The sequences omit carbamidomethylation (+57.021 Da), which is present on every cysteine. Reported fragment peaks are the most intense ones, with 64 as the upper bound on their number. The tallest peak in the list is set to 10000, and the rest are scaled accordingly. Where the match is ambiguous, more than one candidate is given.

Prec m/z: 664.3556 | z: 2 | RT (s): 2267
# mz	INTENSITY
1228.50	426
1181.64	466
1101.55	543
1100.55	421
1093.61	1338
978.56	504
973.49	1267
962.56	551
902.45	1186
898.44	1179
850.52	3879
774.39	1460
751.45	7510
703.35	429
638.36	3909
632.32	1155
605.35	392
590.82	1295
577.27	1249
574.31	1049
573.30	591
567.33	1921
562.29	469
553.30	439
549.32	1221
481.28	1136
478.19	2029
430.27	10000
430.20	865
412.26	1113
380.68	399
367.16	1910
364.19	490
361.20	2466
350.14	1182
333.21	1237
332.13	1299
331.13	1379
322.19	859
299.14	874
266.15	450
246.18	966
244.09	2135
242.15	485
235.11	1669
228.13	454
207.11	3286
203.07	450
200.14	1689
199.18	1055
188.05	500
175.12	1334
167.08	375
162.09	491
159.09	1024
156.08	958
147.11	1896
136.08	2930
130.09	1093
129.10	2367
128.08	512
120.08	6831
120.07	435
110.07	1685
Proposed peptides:
- FSDQVLAHPSVK (0.99)
Mods: none
Calculated mass: 1326.6932 Da
Bonds covered: 11 of 11
From protein: Tuftelin-interacting protein 11 (TFIP11, Q9UBB9)
Measured neutral mass: 1326.697 Da
Residues whose order the peaks leave open: none
Peak labels:
ion	m/z
y1 +K	147.11
y2 +V	246.18
y3 +S	333.21
y4 +P	430.27
y5 +H	567.33
y6 +A	638.36
y7 +L	751.45
y8 +V	850.52
y9 +Q	978.56
y10 +D	1093.61
y11(2+) +S	590.82
b2 +FS	235.11
b3 +D	350.14
b4 +Q	478.19
b5 +V	577.27
b8 +LAH	898.44
y1-H2O	129.10
y1-NH3	130.09
y4-H2O	412.26
y5-H2O	549.32
y9-NH3(2+)	481.28
b3-H2O	332.13
a2	207.11
internal QV-CO	200.14
internal SD	203.07
internal QV	228.13
internal DQ	244.09
internal LAH	322.19
internal SDQ	331.13
imm. H	110.07
imm. F	120.08

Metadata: Organism(s): Homo sapiens. Spectra were acquired by HCD fragmentation.